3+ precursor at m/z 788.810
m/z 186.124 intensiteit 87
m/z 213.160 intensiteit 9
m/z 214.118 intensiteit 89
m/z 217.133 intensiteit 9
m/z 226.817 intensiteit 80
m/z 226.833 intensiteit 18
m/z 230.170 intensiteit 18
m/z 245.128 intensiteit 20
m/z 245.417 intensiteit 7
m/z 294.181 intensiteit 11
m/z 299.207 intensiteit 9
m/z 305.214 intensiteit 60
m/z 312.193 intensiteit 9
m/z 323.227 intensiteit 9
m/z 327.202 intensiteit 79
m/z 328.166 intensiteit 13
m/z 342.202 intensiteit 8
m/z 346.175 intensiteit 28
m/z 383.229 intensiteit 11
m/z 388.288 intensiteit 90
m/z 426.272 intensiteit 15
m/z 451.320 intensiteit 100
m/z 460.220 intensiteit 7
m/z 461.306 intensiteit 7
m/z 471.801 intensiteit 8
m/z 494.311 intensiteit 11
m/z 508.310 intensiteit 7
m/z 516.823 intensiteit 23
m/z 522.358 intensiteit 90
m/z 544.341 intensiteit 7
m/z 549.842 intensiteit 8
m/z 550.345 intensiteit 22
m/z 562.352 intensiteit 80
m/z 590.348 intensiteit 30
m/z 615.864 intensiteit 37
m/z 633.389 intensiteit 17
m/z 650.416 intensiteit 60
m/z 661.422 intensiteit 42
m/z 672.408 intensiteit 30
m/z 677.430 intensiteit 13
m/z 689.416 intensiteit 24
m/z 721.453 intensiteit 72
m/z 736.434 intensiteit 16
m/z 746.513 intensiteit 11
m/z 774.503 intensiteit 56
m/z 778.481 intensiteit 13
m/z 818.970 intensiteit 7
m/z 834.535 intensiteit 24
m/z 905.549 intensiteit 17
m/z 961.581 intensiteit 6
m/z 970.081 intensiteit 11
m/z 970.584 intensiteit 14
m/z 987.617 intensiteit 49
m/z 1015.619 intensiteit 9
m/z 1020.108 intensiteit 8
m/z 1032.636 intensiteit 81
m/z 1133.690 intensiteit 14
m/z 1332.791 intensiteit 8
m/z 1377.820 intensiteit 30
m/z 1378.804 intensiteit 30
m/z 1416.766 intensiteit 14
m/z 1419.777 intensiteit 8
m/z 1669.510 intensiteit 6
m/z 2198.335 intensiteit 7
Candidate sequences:
* NVLVEK[TMTpro]PFTPTLAQAK[TMTpro] (99%)
PTMs: a TMTpro tag on K6 and a TMTpro tag on K16; Molecular formula: C97[13C]14H184N22[15N]4O29; Theoretical neutral mass: 2363.4074 Da; Matched intensity: 73%; Bond coverage: 12 of 15; Observed mass: 2363.408 Da
Ions assigned: [(186.124, "a2+"), (213.160, "internal-VL"), (214.118, "b2+"), (217.133, "internal-PF-CO"), (245.128, "internal-PF"), (294.181, "internal-PTL-H2O"), (299.207, "a3+"), (305.214, "tag ion"), (312.193, "internal-PTL"), (327.202, "b3+"), (328.166, "internal-PFT-H2O"), (342.202, "internal-LVE"), (346.175, "internal-PFT"), (383.229, "internal-PTLA"), (426.272, "b4+"), (451.320, "y1+"), (494.311, "b6++"), (508.310, "y7-NH3++"), (516.823, "y7++"), (522.358, "y2+"), (544.341, "internal-EK[TMTpro]-H2O"), (562.352, "internal-EK[TMTpro]"), (633.389, "y3-NH3+"), (650.416, "y3+"), (661.422, "internal-VEK[TMTpro]"), (677.430, "internal-K[TMTpro]PF"), (689.416, "y10++"), (721.453, "y4+"), (774.503, "internal-LVEK[TMTpro]"), (778.481, "internal-K[TMTpro]PFT"), (834.535, "y5+"), (905.549, "y11++"), (970.081, "y12++"), (970.584, "b6-NH3+"), (987.617, "b6+"), (1015.619, "y7-NH3+"), (1032.636, "y7+"), (1133.690, "y8+"), (1332.791, "b9+"), (1377.820, "y10+")]

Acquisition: Cleavage enzyme: trypsin. Data acquired on Orbitrap Fusion Lumos.